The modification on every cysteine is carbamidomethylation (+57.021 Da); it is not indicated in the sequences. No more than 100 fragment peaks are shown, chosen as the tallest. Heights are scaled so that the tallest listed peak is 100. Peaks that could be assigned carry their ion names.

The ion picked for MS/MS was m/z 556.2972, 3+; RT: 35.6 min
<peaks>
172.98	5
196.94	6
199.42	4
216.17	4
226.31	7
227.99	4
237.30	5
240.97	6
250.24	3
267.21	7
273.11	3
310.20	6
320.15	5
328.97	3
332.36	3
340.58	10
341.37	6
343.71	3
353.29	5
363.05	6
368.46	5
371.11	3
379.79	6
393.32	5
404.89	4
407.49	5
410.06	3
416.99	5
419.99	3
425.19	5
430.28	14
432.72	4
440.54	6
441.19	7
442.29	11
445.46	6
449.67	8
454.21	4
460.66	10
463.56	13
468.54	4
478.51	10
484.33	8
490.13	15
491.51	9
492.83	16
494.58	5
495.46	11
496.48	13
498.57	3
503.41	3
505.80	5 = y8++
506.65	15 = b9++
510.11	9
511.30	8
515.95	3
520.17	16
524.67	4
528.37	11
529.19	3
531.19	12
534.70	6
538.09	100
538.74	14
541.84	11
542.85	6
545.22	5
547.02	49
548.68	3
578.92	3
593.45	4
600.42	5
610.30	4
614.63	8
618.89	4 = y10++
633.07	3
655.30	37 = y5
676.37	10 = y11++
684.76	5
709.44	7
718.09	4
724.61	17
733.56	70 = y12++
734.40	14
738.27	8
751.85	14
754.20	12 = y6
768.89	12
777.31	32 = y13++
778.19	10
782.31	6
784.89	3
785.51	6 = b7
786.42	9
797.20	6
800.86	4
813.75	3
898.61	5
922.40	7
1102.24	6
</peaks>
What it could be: {"ISDDILKQVSETYR": "98%"}
Error: +7.4 ppm; Bond coverage: 8 of 13; Neutral mass: 1665.870 Da; Order taken from the database: S10-R14

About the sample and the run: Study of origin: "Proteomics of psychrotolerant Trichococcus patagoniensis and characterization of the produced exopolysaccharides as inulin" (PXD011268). Sample from Trichococcus patagoniensis. The sample: strain: DSM 18806T; material: cells; treatment: growth at 0 °C; extract: French press lysate, in-gel tryptic digest; fraction: gel slice a. Protease: trypsin. Spectra from LTQ Orbitrap, fragmentation method CID. MS2 resolution: low (0.5 m/z tolerance).